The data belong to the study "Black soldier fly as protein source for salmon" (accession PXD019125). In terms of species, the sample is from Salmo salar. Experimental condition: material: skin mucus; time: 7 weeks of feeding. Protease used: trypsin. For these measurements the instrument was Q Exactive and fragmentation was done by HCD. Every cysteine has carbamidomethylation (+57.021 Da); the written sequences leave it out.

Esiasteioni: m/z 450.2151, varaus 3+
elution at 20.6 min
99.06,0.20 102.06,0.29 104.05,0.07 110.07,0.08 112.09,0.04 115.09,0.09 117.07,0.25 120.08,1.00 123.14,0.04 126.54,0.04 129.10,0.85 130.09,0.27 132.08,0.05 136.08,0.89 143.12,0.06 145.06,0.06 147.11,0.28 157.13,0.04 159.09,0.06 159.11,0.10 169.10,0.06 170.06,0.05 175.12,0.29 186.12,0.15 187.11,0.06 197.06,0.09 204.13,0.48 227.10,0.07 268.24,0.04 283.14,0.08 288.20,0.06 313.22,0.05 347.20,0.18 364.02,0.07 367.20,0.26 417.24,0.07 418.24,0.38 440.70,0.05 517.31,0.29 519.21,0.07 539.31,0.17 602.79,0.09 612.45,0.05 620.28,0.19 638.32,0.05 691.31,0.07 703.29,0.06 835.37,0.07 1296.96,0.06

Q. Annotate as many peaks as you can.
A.
147.11,y1+ +K
204.13,y2+ +G
367.20,y3+ +Y
602.79,y10++
145.06,b2+ +GS
620.28,b6+
835.37,b8+ +TN
129.10,y1-H2O+
130.09,y1-NH3+
186.12,y2-H2O+
187.11,y2-NH3+
117.07,a2+
112.09,imm R-NH3
120.08,imm F
136.08,imm Y

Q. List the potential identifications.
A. GSFRGDTNFYGK
Confidence: 99%

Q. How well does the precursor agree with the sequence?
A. The theoretical value, m/z 450.2142, yields a relative error of +2.0 ppm.

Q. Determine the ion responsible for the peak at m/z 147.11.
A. m/z 147.11 is assigned as y1+, that is, the last residue (K), charge 1+.

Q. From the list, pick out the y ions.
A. y1, y2, y3 and y10.

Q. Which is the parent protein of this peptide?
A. methylmalonate-semialdehyde dehydrogenase (CoA acylating) (LOC106571571, A0A1S3MB09), residues 483 to 494 (not unique: other genes encoding it, 2).